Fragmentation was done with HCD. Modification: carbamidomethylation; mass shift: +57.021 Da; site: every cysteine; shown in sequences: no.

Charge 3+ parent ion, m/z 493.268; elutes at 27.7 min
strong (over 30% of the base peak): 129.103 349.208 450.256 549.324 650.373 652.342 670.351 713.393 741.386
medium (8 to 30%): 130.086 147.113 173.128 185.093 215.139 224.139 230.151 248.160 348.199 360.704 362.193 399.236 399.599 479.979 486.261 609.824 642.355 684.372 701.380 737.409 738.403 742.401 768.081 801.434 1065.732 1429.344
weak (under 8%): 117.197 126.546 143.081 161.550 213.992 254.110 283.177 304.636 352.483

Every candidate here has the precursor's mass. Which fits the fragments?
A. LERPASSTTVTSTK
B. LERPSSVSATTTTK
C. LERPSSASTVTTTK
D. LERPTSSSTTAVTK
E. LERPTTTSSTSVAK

C. Number of matched b and y ions: 5 for A, 6 for B, 10 for C, 4 for D and 2 for E.

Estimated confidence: confident, 99%
Identified fragments:
m/z 450.256: y4
m/z 549.324: y5
m/z 652.342: b6-H2O
m/z 741.386: b7
m/z 670.351: b6
m/z 129.103: y1-H2O
m/z 349.208: y3
m/z 650.373: y6
m/z 713.393: a7
m/z 248.160: y2
m/z 215.139: a2
m/z 399.236: b3
m/z 737.409: y7
m/z 147.113: y1
m/z 362.193: b7-H2O 2+
m/z 230.151: y2-H2O
m/z 642.355: a6
m/z 185.093: int PS
m/z 609.824: y12-NH3 2+
m/z 130.086: y1-NH3